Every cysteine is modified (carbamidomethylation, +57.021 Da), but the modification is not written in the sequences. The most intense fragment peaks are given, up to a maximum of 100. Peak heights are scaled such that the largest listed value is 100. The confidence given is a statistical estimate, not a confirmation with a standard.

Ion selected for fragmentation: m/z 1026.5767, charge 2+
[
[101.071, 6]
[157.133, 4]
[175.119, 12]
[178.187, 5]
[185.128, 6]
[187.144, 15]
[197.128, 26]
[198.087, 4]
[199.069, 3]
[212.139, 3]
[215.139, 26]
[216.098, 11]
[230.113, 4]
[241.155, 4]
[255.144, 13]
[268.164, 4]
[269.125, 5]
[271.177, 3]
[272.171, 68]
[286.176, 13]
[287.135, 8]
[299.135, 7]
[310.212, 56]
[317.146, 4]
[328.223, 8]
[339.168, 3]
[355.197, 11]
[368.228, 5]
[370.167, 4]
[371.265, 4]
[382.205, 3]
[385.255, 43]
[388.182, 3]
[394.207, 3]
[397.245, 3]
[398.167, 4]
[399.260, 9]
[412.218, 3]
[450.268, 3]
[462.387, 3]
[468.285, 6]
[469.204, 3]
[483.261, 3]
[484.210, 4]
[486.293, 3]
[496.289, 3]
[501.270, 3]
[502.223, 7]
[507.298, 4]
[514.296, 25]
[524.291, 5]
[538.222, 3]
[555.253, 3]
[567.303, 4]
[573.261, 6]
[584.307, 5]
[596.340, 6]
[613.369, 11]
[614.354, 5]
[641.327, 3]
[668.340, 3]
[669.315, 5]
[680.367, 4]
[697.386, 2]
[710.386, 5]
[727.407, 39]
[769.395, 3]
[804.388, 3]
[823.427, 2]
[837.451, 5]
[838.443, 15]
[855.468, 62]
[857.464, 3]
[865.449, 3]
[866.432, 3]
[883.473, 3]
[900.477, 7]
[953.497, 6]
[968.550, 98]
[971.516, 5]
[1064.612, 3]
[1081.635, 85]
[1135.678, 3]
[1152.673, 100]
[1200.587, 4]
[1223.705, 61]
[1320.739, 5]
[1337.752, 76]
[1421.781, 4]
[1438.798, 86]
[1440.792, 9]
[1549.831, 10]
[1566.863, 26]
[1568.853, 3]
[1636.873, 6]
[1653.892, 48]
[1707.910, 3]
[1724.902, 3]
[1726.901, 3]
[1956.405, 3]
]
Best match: LTLASQTNAALLQNVELPR (firm, 99%)
PTMs: none
Elemental formula: C89H154N26O29
Theoretical neutral mass: 2051.1375 Da
Intensity explained: 87%
Bond coverage: 17 of 18
Precursor neutral mass: 2051.139 Da
Fragment assignments: 101.07 Imm-Q; 157.13 int. LA-CO; 175.12 y1; 185.13 int. LA; 187.14 a2; 197.13 b2-H2O; 198.09 int. SQ-H2O; 215.14 b2; 216.10 int. SQ; 230.11 int. QT; 255.14 y2-NH3; 268.16 int. TLA-H2O; 269.13 int. ASQ-H2O; 272.17 y2; 286.18 int. TLA; 287.14 int. ASQ; 299.14 int. SQT-H2O; 310.21 b3-H2O; 317.15 int. SQT; 328.22 b3; 368.23 y3-NH3; 371.27 a4; 385.26 y3; 388.18 int. ASQT; 399.26 b4; 468.29 b5-H2O; 486.29 b5; 496.29 y4-H2O; 514.30 y4; 596.34 b6-H2O; 613.37 y5; 614.35 b6; 697.39 b7-H2O; 710.39 y6-NH3; 727.41 y6; 837.45 y7-H2O; 838.44 y7-NH3; 855.47 y7; 900.48 b9; 953.50 b10-H2O; 968.55 y8; 971.52 b10; 1064.61 y9-NH3; 1081.64 y9; 1152.67 y10; 1223.71 y11; 1337.75 y12; 1421.78 b14-H2O; 1438.80 y13; 1549.83 y14-NH3; 1566.86 y14; 1636.87 y15-NH3; 1653.89 y15; 1707.91 y16-NH3

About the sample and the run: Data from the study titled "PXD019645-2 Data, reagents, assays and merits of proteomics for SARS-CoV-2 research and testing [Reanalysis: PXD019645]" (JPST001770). Proteins were subjected to digestion with trypsin. MS instrument: Orbitrap Fusion Lumos.